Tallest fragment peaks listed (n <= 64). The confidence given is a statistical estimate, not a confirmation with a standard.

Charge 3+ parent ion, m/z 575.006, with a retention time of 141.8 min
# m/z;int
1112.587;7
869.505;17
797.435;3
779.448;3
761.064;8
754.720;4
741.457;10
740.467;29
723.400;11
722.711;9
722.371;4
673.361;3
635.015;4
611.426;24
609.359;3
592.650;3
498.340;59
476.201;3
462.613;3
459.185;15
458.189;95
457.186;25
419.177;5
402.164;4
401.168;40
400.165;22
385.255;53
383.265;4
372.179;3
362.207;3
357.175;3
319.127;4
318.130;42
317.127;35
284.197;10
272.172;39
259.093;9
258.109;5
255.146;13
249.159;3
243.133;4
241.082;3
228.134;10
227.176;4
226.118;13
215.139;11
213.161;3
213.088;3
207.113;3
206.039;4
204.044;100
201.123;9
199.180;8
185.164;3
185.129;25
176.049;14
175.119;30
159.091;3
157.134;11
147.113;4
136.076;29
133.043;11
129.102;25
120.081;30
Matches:
#1 LAVVQETLEELLIPR 0.99
Modified residues: none
Chemical formula: C78H135N19O24
Theoretical neutral mass: 1721.9927 Da
Intensity explained: 34%
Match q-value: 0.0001
Protein: Uncharacterized protein (NEMVEDRAFT_v1g188080, A7SC73)
Residues: 68-82
Neutral mass: 1721.996 Da
Order not shown by the fragments: L1-A2, Q5-L8
Peak annotations: 498.340 (y4) | 385.255 (y3) | 272.172 (y2) | 175.119 (y1) | 740.467 (y6) | 185.129 (b2) | 611.426 (y5) | 869.505 (y7) | 255.146 (y2-17) | 157.134 (a2) | 723.400 (b7-18) | 284.197 (b3) | 1112.587 (b10) | 383.265 (b4) | 372.179 (int(LEE)) | 357.175 (int(VQE))

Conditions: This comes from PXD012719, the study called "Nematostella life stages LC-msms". The biological material was derived from Nematostella vectensis. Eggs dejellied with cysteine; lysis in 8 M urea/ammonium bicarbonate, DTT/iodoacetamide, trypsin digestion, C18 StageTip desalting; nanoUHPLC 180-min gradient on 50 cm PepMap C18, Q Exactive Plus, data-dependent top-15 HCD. Digested with trypsin. Ion dissociation was performed by HCD.